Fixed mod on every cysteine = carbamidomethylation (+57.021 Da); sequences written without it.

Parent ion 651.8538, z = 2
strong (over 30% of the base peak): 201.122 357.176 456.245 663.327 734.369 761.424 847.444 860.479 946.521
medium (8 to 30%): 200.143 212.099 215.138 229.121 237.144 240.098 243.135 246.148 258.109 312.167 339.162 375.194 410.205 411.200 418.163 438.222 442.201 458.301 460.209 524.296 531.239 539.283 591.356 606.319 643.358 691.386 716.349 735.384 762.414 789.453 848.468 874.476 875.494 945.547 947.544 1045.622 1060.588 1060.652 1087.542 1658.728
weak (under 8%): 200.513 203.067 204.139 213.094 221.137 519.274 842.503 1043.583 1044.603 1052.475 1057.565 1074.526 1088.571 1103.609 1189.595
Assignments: 519.27 y5; 606.32 y6; 663.33 y7; 734.37 y8; 847.44 y9; 946.52 y10; 229.12 b2; 357.18 b3; 456.25 b4; 716.35 y8-H2O; 1057.57 y11-NH3; 339.16 b3-H2O; 201.12 a2; 203.07 SD internal
Match: DLQVLAGSSDIGK
Assignment confidence: 0.90
Could also be: -
Molecular formula: C55H95N15O21; Theoretical neutral mass: 1301.6827 Da; Matched intensity: 46%; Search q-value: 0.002; Measured neutral mass: 1301.693 Da; Residues whose order the peaks leave open: D1-L2, S9-K13

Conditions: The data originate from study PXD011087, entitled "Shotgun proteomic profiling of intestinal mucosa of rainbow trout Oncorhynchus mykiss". Source organism: Oncorhynchus mykiss. Rainbow trout were bath-exposed to Yersinia ruckeri biotype 1 (CSF007-82) or biotype 2 (A7959-11), or mock-exposed to sterile broth, and the posterior intestinal mucosa was sampled to profile proteome changes. Pools of three fish form three biological replicates per group; these runs are the information-dependent acquisition runs at 3 days post exposure. Conditions of this sample: material: posterior intestinal mucosa; treatment: Yersinia ruckeri biotype 2 (A7959-11) bath exposure; time: 3 days post exposure; extract: FASP tryptic digest. Protease: trypsin. The mass spectrometer was TripleTOF 5600.